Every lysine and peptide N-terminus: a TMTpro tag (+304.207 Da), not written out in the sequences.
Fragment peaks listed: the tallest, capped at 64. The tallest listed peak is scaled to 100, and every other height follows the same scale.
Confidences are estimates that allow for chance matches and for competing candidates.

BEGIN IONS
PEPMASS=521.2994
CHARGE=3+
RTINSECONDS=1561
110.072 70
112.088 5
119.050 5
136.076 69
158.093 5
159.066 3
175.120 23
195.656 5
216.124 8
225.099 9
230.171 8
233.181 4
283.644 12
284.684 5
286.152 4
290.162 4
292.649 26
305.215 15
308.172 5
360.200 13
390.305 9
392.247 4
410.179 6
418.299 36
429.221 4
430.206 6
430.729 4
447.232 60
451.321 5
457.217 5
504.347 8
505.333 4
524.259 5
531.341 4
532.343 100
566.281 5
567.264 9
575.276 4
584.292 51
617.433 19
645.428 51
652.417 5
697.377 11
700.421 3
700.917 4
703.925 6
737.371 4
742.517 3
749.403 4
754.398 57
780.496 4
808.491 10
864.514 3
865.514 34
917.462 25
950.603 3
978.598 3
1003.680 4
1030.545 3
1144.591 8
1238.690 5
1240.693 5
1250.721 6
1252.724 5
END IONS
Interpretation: LNLYGIHSGQR
Confidence: 99%
Theoretical neutral mass: 1560.8697 Da
Precursor mass error: +4.3 ppm
Cleavages seen: 9 of 10
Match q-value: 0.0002
Measured neutral mass: 1560.876 Da
Peaks accounted for:
532.343	b2
110.072	imm H
136.076	imm Y
447.232	y4
754.398	y7
584.292	y5
645.428	b3
418.299	b1
865.514	b5
292.649	y5 2+
917.462	y8
175.120	y1
617.433	a3
305.215	cleaved tag
360.200	y3
283.644	y5-H2O 2+
697.377	y6
808.491	b4
225.099	HS internal
390.305	a1
567.264	y5-NH3
1144.591	y10
504.347	a2
410.179	HSGQ internal
430.206	y4-NH3
566.281	y5-H2O
308.172	GIH internal
112.088	imm R-NH3
158.093	y1-NH3
429.221	y4-H2O
737.371	y7-NH3
780.496	a4
286.152	y2-NH3
978.598	b6
1030.545	y9
950.603	a6

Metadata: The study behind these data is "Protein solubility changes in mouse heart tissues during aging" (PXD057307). Material from Mus musculus was analysed. The study examines how protein solubility changes in mouse heart tissue with aging, profiling soluble and insoluble protein fractions. Samples from different ages were labeled with 18-plex TMT, pooled and fractionated, so each run holds all conditions. Recorded for this sample: material: heart tissue; fraction: 31. The digesting enzyme was trypsin. MS/MS on Q Exactive HF, fragmentation by HCD.